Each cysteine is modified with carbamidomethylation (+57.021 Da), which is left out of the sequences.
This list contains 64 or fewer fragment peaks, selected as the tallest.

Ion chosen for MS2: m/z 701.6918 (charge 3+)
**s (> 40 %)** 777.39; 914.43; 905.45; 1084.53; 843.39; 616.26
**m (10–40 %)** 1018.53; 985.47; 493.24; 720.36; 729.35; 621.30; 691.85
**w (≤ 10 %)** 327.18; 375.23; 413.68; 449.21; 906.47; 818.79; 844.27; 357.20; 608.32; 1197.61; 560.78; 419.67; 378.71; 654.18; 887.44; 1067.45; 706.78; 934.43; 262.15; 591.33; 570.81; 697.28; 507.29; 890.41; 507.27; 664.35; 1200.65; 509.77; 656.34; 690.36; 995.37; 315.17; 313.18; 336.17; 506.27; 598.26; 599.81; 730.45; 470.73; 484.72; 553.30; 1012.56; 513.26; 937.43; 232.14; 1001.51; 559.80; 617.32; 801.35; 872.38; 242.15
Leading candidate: DRGATDINAAVLQGVDMISR as its M+1 isotope [0.90]
Chemical formula: C86H148N28O31S | Monoisotopic mass: 2101.0586 Da | Cleavages seen: 13 of 19 | Order taken from the database: D1-D6, S19-R20
Fragment matches: 262.15 -> y2, 375.23 -> y3, 506.27 -> y4, 621.30 -> y5, 720.36 -> y6, 777.39 -> y7, 905.45 -> y8, 1018.53 -> y9, 509.77 -> y9++, 616.26 -> b6, 729.35 -> b7, 843.39 -> b8, 914.43 -> b9, 985.47 -> b10, 493.24 -> b10++, 1084.53 -> b11, 1197.61 -> b12, 691.85 -> b14++, 887.44 -> y8-H2O, 1001.51 -> y9-NH3, 598.26 -> b6-H2O, 413.68 -> b8-NH3++, 449.21 -> b9-NH3++, 484.72 -> b10-NH3++, 242.15 -> LQ internal

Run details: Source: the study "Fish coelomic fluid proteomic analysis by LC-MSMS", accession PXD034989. Proteins were digested with trypsin. Instrument of acquisition: timsTOF Pro.